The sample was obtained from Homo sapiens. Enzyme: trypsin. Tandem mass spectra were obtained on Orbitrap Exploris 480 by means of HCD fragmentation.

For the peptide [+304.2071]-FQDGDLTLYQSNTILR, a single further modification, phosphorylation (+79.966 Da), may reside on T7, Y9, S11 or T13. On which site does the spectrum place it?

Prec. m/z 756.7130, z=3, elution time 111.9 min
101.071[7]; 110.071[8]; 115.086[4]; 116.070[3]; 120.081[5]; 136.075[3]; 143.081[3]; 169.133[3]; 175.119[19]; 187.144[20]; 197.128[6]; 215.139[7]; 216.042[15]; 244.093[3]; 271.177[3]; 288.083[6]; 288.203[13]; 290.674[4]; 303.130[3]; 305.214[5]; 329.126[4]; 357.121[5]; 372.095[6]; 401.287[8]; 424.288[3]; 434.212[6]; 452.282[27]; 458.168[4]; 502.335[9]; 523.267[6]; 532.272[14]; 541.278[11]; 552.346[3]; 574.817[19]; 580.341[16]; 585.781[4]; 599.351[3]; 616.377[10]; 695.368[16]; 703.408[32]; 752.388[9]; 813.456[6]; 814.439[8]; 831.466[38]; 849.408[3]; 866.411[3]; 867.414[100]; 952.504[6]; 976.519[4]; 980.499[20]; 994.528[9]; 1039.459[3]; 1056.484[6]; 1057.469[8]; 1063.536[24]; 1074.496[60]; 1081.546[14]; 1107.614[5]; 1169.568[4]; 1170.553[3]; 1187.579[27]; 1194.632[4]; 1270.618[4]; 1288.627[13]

So it is Y9: [+304.2071]-FQDGDLTLY[+79.9663]QSNTILR. Y9 accounts for y8 at 1074.496, b7 at 1081.546 and y9 at 1187.579, which T7 cannot do. ion(s): y6 at 703.408 and y7 at 831.466 | fits: Y9 | does not fit: S11. Checked against y5 at 616.377, y6 at 703.408 and y7 at 831.466: Y9 fits, no fit for T13.

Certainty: 0.99
Fragment annotation: 175.119 = y1, 288.203 = y2, 401.287 = y3, 502.335 = y4, 616.377 = y5, 703.408 = y6, 831.466 = y7, 1074.496 = y8, 1187.579 = y9, 1288.627 = y10, 452.282 = b1, 580.341 = b2, 695.368 = b3, 752.388 = b4, 867.414 = b5, 980.499 = b6, 1081.546 = b7, 1194.632 = b8, 271.177 = y2-NH3, 599.351 = y5-NH3, 813.456 = y7-H2O, 814.439 = y7-NH3, 1056.484 = y8-H2O, 1057.469 = y8-NH3, 1169.568 = y9-H2O, 1170.553 = y9-NH3, 585.781 = y9-NH3 2+, 1270.618 = y10-H2O, 849.408 = b5-H2O, 1063.536 = b7-H2O, 424.288 = a1, 552.346 = a2, 952.504 = a6, 187.144 = LT-CO internal, 197.128 = LT-H2O internal, 215.139 = LT internal, 244.093 = QD internal, 288.083 = DGD internal, 303.130 = SNT internal, 329.126 = LY[+79.9663]-CO internal, 357.121 = LY[+79.9663] internal, 372.095 = Y[+79.9663]Q internal, 458.168 = TLY[+79.9663] internal, 101.071 = immonium Q, 120.081 = immonium F, 136.075 = immonium Y, 216.042 = immonium Y(ph), 305.214 = tag ion